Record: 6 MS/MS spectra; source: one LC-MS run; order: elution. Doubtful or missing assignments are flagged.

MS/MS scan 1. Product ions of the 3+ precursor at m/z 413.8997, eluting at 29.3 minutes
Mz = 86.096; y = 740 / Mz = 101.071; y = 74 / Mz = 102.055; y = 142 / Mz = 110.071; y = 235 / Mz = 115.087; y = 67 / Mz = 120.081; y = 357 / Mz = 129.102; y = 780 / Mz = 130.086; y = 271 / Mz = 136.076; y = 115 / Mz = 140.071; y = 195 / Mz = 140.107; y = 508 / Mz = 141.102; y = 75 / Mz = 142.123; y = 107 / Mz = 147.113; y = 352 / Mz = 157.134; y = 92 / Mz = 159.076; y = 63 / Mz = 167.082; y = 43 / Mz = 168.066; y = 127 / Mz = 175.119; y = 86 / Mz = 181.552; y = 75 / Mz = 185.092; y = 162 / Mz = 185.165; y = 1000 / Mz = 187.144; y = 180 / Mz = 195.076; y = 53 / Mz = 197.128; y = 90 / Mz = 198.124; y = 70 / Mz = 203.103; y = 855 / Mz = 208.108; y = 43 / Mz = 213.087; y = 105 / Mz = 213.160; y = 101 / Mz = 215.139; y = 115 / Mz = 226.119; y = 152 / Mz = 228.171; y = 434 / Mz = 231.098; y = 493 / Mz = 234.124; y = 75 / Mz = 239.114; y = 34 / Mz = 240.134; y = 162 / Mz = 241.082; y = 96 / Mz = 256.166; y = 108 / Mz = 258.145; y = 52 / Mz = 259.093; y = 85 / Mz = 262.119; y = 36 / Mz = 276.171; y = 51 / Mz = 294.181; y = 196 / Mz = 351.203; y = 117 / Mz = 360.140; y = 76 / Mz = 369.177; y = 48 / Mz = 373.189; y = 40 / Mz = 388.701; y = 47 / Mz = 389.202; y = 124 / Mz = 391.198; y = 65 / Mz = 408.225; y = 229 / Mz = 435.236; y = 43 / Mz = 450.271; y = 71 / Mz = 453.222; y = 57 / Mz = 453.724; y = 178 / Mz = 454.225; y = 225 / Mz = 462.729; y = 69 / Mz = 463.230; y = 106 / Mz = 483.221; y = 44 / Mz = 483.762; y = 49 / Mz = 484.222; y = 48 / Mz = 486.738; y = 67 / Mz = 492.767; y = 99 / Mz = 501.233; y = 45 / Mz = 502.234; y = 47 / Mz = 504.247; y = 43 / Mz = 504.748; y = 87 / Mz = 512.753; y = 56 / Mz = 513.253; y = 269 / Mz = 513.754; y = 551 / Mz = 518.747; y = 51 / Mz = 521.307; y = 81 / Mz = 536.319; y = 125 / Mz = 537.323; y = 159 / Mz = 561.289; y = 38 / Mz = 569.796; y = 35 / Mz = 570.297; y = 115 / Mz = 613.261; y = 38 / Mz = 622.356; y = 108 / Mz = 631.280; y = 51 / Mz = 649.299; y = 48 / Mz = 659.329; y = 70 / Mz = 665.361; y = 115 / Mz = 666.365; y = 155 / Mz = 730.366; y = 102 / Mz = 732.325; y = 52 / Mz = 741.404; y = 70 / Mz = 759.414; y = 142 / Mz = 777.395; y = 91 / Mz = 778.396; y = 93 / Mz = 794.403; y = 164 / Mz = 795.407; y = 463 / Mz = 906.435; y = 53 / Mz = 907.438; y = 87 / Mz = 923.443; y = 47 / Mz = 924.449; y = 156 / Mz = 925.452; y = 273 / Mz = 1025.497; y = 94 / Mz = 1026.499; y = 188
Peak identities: [(129.102, "y(1)-H2O"), (228.171, "a(2)"), (120.081, "imm F"), (147.113, "y(1)"), (130.086, "y(1)-NH3"), (110.071, "imm H"), (408.225, "precursor-NH3^3"), (294.181, "y(2)"), (759.414, "y(7)"), (351.203, "y(3)"), (256.166, "b(2)"), (622.356, "y(6)"), (492.767, "y(9)^2"), (157.134, "a(1)"), (521.307, "y(5)"), (101.071, "imm Q"), (450.271, "y(4)"), (741.404, "y(7)-H2O"), (276.171, "y(2)-H2O"), (483.762, "y(9)-H2O^2"), (435.236, "y(8)-H2O^2")]
Candidates, best first:
* K[Propionyl]APQHTAVGFK | 75%
Neutral mass: 1238.677 Da

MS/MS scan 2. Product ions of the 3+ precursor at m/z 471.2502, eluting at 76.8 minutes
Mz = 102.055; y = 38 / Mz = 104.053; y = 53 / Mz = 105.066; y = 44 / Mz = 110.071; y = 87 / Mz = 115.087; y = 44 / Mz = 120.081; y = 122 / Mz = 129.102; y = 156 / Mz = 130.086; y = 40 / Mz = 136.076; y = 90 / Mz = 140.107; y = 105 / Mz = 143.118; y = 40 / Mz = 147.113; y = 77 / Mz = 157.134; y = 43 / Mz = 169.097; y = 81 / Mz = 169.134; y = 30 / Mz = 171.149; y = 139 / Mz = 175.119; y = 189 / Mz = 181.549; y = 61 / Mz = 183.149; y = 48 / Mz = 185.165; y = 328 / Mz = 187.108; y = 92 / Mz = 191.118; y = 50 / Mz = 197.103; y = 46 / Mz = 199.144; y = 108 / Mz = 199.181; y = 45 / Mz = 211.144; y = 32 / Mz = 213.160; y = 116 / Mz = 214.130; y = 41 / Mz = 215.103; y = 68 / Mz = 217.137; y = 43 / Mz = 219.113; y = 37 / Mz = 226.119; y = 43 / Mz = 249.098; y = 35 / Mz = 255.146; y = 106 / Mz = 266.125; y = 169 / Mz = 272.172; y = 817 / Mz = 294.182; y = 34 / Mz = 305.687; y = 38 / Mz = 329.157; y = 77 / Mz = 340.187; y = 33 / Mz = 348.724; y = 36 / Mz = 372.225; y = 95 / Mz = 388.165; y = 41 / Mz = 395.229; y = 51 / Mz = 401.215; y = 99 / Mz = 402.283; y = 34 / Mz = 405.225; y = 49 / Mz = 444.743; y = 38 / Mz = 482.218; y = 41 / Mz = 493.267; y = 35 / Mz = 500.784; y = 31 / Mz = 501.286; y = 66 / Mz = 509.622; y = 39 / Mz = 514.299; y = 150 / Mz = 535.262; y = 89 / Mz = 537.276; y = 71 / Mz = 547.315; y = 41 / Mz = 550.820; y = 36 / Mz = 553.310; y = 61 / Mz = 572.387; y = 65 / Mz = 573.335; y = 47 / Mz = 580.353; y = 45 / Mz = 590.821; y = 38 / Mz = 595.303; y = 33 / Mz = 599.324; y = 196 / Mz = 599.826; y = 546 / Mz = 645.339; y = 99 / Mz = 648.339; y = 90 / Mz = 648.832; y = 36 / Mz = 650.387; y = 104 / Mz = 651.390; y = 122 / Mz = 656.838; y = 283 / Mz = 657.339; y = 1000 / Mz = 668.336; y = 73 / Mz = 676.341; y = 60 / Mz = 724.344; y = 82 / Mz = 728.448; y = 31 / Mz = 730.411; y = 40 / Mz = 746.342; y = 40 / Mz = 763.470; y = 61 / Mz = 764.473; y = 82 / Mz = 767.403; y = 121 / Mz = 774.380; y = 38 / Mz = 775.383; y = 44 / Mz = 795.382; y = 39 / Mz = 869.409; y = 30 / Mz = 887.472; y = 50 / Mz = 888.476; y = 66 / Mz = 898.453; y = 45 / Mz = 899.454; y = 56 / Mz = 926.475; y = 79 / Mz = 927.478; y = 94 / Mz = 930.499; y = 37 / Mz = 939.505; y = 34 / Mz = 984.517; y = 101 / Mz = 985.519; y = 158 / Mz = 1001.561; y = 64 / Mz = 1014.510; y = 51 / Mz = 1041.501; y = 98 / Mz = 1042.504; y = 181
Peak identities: [(272.172, "y(2)"), (656.838, "y(11)^2"), (599.324, "y(10)^2"), (175.119, "y(1)"), (514.299, "y(4)"), (767.403, "b(7)"), (255.146, "y(2)-NH3"), (984.517, "y(8)"), (645.339, "y(5)"), (401.215, "y(3)"), (187.108, "a(2)"), (329.157, "N[Deamidated]GR internal"), (215.103, "b(2)"), (104.053, "imm M"), (887.472, "y(7)"), (898.453, "b(8)"), (774.380, "y(6)"), (102.055, "imm E"), (340.187, "PLE internal")]
Candidates, best first:
* VN[Deamidated]GRPLEMIEPR | 90%
Share of listed intensity explained: 28%
Bond coverage: 10 of 11
Neutral mass: 1410.729 Da

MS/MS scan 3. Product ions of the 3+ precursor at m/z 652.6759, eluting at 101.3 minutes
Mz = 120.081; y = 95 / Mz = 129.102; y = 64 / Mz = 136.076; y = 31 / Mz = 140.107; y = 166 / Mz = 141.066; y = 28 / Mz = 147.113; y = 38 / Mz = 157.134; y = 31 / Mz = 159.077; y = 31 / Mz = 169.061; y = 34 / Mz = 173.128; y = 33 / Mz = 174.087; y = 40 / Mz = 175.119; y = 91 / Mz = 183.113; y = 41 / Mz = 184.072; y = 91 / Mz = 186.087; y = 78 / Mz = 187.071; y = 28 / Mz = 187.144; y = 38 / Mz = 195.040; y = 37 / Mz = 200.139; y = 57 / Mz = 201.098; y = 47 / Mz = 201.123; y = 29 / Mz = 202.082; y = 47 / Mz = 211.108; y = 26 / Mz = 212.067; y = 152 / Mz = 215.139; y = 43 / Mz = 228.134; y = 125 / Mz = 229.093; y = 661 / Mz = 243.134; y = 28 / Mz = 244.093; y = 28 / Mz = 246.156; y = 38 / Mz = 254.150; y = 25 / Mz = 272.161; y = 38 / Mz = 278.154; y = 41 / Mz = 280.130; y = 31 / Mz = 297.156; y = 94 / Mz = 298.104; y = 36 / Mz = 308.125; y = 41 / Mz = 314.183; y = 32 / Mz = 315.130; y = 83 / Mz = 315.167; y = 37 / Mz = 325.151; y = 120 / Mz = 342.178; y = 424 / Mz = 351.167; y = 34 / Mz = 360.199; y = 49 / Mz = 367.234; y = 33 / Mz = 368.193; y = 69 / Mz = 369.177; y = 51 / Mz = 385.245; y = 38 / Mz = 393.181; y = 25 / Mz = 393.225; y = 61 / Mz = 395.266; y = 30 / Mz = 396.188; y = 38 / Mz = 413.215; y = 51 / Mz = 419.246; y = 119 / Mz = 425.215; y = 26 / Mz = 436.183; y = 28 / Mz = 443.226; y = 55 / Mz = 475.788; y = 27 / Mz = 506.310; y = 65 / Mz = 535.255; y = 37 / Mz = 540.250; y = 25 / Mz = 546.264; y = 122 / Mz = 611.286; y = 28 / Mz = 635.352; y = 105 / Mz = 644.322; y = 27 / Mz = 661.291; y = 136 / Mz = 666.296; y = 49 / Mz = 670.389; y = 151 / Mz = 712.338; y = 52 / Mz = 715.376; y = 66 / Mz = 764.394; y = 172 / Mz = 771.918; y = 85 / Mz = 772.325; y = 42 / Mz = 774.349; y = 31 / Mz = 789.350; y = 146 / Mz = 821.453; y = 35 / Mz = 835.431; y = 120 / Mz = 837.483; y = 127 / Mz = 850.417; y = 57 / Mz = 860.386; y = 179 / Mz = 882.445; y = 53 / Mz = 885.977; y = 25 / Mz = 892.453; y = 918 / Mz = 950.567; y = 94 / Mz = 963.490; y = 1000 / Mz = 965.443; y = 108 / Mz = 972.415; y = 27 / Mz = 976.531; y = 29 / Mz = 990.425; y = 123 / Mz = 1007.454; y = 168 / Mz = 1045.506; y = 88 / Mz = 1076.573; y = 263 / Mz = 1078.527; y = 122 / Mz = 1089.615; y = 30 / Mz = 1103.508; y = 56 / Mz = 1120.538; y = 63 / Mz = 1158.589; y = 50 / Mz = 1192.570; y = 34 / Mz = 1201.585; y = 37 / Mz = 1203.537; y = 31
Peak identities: [(1045.506, "y(9)"), (771.918, "y(13)^2"), (315.130, "b(3)"), (186.087, "b(2)"), (715.376, "y(12)^2"), (129.102, "y(1)-H2O"), (882.445, "y(8)"), (712.338, "y(6)"), (1158.589, "y(10)"), (147.113, "y(1)"), (396.188, "b(4)-H2O"), (298.104, "b(3)-NH3"), (821.453, "y(14)^2"), (169.061, "b(2)-NH3"), (136.076, "imm Y"), (885.977, "y(15)^2")]
Candidates, best first:
* ANEVISK[Propionyl]LYAVHQEGNK | 40%
Neutral mass: 1955.006 Da

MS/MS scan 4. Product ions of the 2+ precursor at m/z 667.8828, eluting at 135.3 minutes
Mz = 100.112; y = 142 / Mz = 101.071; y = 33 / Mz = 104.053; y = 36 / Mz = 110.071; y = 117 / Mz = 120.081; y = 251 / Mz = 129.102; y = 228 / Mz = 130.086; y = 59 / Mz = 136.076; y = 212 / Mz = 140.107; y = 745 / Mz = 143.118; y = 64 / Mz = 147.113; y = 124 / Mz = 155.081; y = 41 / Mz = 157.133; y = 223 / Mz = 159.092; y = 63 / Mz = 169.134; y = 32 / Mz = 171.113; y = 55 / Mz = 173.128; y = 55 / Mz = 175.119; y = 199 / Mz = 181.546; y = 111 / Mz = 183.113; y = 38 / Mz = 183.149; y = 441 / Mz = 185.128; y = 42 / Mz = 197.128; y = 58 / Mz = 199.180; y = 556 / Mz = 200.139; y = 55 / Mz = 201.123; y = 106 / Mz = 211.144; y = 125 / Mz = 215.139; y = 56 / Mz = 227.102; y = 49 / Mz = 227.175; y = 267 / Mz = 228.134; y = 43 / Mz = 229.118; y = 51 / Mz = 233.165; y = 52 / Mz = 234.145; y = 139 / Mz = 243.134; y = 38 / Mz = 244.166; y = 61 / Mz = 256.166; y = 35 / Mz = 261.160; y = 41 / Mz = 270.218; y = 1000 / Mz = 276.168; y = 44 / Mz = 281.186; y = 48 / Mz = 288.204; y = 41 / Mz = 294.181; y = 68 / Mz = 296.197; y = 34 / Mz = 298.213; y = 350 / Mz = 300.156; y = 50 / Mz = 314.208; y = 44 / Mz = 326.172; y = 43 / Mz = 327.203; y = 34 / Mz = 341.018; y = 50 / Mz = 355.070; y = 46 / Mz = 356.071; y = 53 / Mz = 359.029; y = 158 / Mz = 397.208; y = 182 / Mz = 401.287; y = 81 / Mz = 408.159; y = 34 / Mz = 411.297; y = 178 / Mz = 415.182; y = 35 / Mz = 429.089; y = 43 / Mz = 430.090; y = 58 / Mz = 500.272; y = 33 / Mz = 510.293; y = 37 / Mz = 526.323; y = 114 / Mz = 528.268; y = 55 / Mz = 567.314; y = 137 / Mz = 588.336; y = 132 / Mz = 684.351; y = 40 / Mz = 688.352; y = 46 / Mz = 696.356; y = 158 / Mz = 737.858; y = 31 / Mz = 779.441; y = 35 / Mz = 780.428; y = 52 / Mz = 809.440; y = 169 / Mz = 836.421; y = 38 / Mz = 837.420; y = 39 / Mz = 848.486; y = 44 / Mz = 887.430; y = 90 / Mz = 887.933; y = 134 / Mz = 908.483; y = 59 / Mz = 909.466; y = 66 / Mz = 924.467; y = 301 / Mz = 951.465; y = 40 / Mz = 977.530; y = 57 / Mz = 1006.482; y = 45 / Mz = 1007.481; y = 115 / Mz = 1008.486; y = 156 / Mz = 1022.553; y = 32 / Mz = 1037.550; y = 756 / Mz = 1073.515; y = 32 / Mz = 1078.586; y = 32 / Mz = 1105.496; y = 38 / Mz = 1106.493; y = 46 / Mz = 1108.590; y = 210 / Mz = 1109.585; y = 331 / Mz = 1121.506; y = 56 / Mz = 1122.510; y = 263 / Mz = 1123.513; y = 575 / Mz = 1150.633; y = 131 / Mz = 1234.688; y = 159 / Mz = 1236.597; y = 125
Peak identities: [(270.218, "a(2)"), (1037.550, "y(9)"), (298.213, "b(2)"), (924.467, "y(8)"), (129.102, "y(1)-H2O"), (157.133, "a(1)"), (136.076, "imm Y"), (397.208, "y(3)"), (411.297, "b(3)"), (809.440, "y(7)"), (696.356, "y(6)"), (234.145, "y(2)"), (567.314, "y(5)"), (1150.633, "y(10)"), (147.113, "y(1)"), (526.323, "b(4)"), (130.086, "y(1)-NH3"), (300.156, "IEG internal"), (281.186, "b(2)-NH3"), (510.293, "y(4)"), (415.182, "DIEG internal")]
Candidates, best first:
* K[Propionyl]LLDIEGLYSK | 90%
Share of listed intensity explained: 36%
Bond coverage: 10 of 10
Neutral mass: 1333.751 Da

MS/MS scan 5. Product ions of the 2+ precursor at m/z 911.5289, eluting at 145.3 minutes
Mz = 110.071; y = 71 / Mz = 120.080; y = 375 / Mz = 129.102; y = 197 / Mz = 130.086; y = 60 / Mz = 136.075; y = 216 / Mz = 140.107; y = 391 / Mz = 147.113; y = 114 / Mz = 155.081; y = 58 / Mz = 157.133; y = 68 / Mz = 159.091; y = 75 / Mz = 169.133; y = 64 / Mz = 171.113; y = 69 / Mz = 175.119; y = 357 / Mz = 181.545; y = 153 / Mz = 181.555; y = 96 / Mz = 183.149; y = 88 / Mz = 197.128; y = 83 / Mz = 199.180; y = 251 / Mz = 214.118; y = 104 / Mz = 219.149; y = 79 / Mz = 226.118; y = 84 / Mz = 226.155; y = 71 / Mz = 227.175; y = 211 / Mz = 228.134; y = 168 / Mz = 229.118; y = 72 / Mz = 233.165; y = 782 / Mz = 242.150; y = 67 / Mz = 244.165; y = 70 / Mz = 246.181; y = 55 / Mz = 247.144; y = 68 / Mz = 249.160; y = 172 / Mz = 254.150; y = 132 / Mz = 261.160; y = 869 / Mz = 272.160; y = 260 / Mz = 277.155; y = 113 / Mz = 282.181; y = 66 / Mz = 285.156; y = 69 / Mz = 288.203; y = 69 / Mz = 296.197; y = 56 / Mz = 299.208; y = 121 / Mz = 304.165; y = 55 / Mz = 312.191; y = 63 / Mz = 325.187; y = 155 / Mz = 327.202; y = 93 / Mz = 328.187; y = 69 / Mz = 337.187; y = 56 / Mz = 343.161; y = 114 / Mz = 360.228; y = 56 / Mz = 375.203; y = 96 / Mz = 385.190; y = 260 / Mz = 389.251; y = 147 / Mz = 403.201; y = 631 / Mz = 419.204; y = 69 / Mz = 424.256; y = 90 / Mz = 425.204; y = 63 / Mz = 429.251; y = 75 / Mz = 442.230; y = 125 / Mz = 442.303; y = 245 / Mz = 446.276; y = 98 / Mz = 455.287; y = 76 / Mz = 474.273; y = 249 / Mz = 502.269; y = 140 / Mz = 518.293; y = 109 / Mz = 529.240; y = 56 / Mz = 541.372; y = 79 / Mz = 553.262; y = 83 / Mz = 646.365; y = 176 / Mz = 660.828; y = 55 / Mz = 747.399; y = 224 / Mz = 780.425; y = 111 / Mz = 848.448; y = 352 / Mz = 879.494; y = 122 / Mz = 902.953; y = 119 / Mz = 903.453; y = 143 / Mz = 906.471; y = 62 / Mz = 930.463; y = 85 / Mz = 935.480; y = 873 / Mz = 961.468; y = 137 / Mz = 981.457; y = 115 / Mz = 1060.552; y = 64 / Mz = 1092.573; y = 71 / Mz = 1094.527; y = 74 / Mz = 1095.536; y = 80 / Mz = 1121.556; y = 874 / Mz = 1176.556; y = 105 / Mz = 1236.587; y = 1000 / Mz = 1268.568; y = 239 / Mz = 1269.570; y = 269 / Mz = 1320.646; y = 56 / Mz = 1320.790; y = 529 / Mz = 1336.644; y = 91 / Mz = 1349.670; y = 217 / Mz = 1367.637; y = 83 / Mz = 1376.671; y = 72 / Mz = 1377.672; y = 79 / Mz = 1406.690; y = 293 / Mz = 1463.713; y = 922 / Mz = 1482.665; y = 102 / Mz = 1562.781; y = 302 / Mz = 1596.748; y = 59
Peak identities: [(403.201, "b(3)"), (1320.790, "y(12)"), (272.160, "b(2)"), (385.190, "b(3)-H2O"), (474.273, "a(4)"), (442.303, "y(4)"), (129.102, "y(1)-H2O"), (502.269, "b(4)"), (254.150, "b(2)-H2O"), (147.113, "y(1)"), (780.425, "b(14)-NH3^2"), (375.203, "a(3)"), (541.372, "y(5)"), (244.165, "a(2)"), (157.133, "a(1)"), (130.086, "y(1)-NH3"), (246.181, "y(2)")]
Candidates, best first:
* K[Propionyl]SMVPVQVQLDVPVVK | 40%
Neutral mass: 1821.043 Da

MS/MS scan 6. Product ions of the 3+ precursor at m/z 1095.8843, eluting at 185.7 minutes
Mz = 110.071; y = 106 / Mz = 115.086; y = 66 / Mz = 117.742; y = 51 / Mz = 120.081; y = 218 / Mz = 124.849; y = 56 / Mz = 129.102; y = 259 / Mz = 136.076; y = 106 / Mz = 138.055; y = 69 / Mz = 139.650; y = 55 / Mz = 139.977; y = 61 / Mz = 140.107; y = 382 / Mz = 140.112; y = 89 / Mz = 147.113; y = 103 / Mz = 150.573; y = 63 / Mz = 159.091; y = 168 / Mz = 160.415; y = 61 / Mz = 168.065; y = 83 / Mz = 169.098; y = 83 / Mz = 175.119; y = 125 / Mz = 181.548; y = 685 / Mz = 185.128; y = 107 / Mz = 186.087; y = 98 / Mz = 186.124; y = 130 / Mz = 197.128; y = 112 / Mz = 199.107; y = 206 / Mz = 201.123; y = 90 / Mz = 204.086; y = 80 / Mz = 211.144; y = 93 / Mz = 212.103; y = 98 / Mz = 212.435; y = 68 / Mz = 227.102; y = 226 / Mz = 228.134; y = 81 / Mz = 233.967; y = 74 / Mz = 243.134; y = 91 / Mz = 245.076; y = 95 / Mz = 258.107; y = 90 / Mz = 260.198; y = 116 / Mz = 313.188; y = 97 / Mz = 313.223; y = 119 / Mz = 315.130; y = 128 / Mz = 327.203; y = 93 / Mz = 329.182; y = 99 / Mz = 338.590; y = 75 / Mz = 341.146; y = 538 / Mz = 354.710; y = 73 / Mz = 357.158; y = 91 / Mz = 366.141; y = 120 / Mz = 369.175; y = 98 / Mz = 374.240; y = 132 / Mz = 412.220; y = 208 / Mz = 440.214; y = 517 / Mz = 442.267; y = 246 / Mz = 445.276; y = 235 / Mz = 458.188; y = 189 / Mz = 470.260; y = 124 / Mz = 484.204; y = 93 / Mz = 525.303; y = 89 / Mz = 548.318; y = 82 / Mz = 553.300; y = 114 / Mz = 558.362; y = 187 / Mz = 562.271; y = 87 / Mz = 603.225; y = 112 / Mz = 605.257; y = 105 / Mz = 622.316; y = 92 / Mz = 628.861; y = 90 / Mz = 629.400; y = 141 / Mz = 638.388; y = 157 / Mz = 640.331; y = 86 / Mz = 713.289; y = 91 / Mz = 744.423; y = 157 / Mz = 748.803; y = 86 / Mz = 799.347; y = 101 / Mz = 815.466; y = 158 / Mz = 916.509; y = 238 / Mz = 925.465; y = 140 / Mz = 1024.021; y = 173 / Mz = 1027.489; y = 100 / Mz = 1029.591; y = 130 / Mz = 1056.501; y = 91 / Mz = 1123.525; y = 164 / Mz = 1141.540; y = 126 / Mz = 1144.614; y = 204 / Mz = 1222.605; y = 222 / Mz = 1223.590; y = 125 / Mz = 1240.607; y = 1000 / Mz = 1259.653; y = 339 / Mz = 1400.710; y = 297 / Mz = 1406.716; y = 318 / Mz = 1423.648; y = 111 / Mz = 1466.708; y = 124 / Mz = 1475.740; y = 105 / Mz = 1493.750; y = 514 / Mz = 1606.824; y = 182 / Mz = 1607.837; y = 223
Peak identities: [(1240.607, "b(11)"), (341.146, "PEN internal"), (440.214, "VPEN internal"), (1493.750, "y(14)"), (1259.653, "y(12)"), (1406.716, "y(13)"), (129.102, "y(1)-H2O"), (442.267, "b(3)"), (916.509, "y(9)"), (445.276, "y(4)"), (227.102, "EP internal"), (1607.837, "y(15) 13C"), (1222.605, "b(11)-H2O"), (120.081, "imm F"), (199.107, "EP-CO internal"), (1144.614, "y(11)"), (558.362, "y(5)"), (1606.824, "y(15)"), (1123.525, "b(10)-H2O"), (815.466, "y(8)"), (638.388, "b(5)"), (744.423, "y(7)"), (629.400, "y(6)"), (925.465, "b(8)"), (374.240, "y(3)"), (1029.591, "y(10)"), (1141.540, "b(10)"), (1223.590, "b(11)-NH3"), (1466.708, "b(13)"), (313.223, "b(2)"), (260.198, "y(2)"), (553.300, "PENVL internal"), (197.128, "PV internal"), (185.128, "AL internal"), (1475.740, "y(14)-H2O"), (147.113, "y(1)"), (186.087, "AN internal"), (369.175, "PVGD internal"), (245.076, "DE internal"), (484.204, "PVGDD internal"), (327.203, "NVL internal"), (201.123, "LS internal"), (258.107, "ADA internal"), (562.271, "b(10)-H2O^2"), (640.331, "PENVLS internal"), (228.134, "NL internal")]
Candidates, best first:
* KK[Propionyl]EPVGDDESVPENVLSFDDLTADALANLK | 55%
* K[Propionyl]KEPVGDDESVPENVLSFDDLTADALANLK | 30%
Neutral mass: 3284.631 Da

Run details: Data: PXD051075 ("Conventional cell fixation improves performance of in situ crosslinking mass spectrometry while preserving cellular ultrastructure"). The study covers Escherichia coli and Homo sapiens. Proteolysis: trypsin. Acquisition: HCD on Orbitrap Eclipse.